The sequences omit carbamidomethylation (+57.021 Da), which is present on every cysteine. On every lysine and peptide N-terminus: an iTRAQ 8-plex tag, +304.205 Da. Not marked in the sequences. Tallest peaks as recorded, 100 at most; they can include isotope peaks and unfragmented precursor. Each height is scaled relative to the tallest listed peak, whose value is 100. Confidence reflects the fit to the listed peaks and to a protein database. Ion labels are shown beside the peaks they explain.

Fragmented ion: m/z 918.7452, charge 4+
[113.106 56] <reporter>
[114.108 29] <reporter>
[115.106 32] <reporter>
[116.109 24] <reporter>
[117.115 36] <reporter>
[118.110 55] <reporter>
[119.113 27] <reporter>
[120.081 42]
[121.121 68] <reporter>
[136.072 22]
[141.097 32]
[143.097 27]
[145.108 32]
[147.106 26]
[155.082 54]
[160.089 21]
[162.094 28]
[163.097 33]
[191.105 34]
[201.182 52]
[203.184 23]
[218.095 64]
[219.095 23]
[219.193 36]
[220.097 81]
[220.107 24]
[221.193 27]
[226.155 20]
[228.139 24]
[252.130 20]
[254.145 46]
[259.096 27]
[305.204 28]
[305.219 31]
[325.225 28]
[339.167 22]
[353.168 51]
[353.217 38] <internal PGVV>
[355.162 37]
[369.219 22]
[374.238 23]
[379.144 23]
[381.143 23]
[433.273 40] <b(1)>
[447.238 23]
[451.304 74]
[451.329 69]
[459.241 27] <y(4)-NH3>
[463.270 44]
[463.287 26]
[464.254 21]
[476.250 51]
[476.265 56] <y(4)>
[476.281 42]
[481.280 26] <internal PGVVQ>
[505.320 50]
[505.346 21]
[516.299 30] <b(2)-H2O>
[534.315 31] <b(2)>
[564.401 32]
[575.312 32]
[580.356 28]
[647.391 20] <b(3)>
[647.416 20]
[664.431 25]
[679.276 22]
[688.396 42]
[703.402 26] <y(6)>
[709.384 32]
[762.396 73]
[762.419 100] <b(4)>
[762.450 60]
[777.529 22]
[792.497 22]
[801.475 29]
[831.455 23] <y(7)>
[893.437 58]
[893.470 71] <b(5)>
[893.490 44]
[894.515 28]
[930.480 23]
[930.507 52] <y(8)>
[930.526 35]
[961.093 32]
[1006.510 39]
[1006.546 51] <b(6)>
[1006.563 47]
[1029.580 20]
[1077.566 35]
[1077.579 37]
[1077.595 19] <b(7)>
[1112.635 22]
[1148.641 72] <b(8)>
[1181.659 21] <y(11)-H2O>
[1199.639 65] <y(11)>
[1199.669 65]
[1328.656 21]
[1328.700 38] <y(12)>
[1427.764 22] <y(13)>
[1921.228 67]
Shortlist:
* QTIDMLAALGMSDIPGVVQVEPTAVQQVPFGR (prob. 90%)
Molecular formula: C155[13C]7H267N42[15N]O49S2; Monoisotopic mass: 3670.9369 Da; Mass error: +4.0 ppm; Matched intensity: 31%; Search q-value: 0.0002; Protein match: 40S ribosomal protein (Ahy_A02g005651, A0A445E7X0); Position in protein: 101-132; Protein's organism: Arachis hypogaea; Neutral mass: 3670.952 Da; Order taken from the database: L9-Q19, P22-A24, Q27-V28, P29-R32
Probable second peptide in the scan: GTPQIEVTFEVDANGILNVK (3+, m/z 918.18): y(3) 664.431, b(4) 688.396, b(5) 801.475, b(6) 930.526

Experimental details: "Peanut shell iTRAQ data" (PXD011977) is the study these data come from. Taxon: Arachis hypogaea. Experimental condition: run type: fraction series; material: shell; extract: high-pH reversed-phase peptide fraction; itraq channels: mixed treatment conditions. Protease used: trypsin. The experiment used TripleTOF 5600 as its mass spectrometer.